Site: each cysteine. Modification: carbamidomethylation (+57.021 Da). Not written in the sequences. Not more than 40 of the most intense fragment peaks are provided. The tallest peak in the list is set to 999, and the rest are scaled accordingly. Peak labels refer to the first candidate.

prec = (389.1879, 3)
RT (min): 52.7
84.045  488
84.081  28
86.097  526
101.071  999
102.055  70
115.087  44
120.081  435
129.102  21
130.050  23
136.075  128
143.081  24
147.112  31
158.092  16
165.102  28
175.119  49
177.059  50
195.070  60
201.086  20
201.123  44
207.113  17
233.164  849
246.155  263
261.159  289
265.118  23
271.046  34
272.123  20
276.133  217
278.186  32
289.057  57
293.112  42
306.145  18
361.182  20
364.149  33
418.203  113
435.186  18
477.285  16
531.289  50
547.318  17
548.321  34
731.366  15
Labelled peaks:
E-H2O immonium: 84.045
L/I immonium: 86.097
E immonium: 102.055
a2: 115.087
Y immonium: 136.075
b2: 143.081
y1-NH3: 158.092
y1: 175.119
y2: 246.155
b3: 306.145
y3: 361.182
internal-AYE: 364.149
y4: 418.203
b4: 435.186
y5: 531.289
y7: 731.366
Likeliest peptide: AAYEAELGDAR
ID confidence: 99%
Formula: C49H76N14O19
Theoretical neutral mass: 1164.5411 Da
Error: +0.6 ppm
Bonds covered: 8 of 10
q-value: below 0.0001
From protein: Prelamin-A/C (Lmna, P48678)
Protein's organism: Mus musculus
Precursor neutral mass: 1164.542 Da

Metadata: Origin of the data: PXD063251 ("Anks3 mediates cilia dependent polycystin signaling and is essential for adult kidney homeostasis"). In terms of species, the sample is from Mus musculus. Recorded for this sample: strain: Pkd1 flox/flox; Pax8rtTA; TetOCre; material: primary kidney cell culture; extract: anti-Anks3 immunoprecipitate, 75 kDa gel band. Enzyme used for proteolysis: trypsin. The experiment used Q Exactive Plus as its mass spectrometer.